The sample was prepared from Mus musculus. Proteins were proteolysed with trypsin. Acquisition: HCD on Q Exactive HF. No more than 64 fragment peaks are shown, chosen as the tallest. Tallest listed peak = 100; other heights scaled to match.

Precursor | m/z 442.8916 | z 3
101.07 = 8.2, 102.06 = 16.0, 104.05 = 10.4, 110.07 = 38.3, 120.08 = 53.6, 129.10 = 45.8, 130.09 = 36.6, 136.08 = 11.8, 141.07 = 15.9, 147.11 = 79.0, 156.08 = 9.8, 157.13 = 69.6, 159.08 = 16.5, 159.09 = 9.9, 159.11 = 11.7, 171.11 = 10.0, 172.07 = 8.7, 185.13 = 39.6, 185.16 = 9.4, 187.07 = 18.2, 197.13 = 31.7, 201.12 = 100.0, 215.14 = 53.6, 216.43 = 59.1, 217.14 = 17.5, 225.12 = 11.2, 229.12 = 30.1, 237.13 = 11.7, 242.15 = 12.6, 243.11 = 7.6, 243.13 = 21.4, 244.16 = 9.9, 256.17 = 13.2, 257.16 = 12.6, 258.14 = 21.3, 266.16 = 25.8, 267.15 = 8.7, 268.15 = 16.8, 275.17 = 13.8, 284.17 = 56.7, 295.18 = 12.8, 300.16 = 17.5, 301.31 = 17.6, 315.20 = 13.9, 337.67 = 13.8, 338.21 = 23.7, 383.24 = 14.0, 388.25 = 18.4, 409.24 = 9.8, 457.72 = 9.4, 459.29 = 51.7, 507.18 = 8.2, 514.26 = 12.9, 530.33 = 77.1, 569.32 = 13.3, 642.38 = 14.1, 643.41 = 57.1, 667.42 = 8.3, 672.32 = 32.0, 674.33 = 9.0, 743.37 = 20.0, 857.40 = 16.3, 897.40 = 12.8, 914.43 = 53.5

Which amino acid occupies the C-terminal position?
K, lysine.

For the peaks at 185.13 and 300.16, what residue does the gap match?
Between the peaks lies a gap of 115.03, matching aspartate (D), for which the residue mass is 115.03.

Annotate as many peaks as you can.
147.11 y1 +K; 284.17 y2 +H; 383.24 y3 +V; 569.32 y4 +W; 672.32 y5 +C; 743.37 y6 +A; 857.40 y7 +N; 914.43 y8 +G; 457.72 y8^2+; 514.26 y9^2+ +L; 185.13 b2 +IA; 300.16 b3 +D; 129.10 y1-H2O; 130.09 y1-NH3; 266.16 y2-H2O; 897.40 y8-NH3; 157.13 a2; 243.11 int. GNA; 110.07 Imm-H; 159.09 Imm-W

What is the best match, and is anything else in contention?
IADLGNACWVHK
Chance of being right: 99%

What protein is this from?
SRSF protein kinase 1 (Srpk1, O70551), residues 488 to 499; number of other genes with the same peptide: 2.